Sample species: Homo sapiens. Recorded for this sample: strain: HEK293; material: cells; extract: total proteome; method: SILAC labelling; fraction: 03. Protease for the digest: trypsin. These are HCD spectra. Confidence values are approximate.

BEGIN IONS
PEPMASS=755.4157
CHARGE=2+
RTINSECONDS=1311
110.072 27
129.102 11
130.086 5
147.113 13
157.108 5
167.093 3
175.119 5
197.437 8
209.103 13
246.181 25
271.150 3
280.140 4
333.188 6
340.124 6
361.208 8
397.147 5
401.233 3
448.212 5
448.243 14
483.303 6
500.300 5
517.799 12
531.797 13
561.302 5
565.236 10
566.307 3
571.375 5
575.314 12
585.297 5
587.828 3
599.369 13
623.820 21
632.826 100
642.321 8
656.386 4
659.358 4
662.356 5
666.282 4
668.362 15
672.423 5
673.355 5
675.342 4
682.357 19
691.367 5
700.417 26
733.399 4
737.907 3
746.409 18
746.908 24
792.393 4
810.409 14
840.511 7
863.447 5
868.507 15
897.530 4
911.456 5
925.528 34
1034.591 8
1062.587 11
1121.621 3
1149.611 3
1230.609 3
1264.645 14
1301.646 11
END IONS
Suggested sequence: RLMVVTPAGHSDVK 0.99
Elemental formula: C65H112N20O19S; Calculated monoisotopic mass: 1508.8133 Da; Bond coverage: 10 of 13; Neutral mass: 1508.817 Da; Residues whose order the peaks leave open: R1-M3, P7-A8
What each peak is:
- b12++, 632.826
- b9, 925.528
- H immonium, 110.072
- b6, 700.417
- y2, 246.181
- precursor-H2O++ 13C, 746.908
- b12-H2O++, 623.820
- b13++, 682.357
- precursor-H2O++, 746.409
- y13-H2O++, 668.362
- b8, 868.507
- b12, 1264.645
- y4, 448.243
- y8, 810.409
- b5, 599.369
- b10++, 531.797
- y1, 147.113
- b11++, 575.314
- b10, 1062.587
- y1-H2O, 129.102
- internal PAGHSD, 565.236
- y3, 361.208
- a10, 1034.591
- y6, 642.321
- a8, 840.511
- internal HSD, 340.124
- y5, 585.297
- y1-NH3, 130.086
- y9, 911.456
- a5, 571.375
- a6, 672.423
- internal GHSD, 397.147
- b4, 500.300
- b13-H2O++, 673.355
- a9, 897.530
- y8-H2O, 792.393
- b3, 401.233
- b11-H2O++, 566.307
- b11, 1149.611
- a11, 1121.621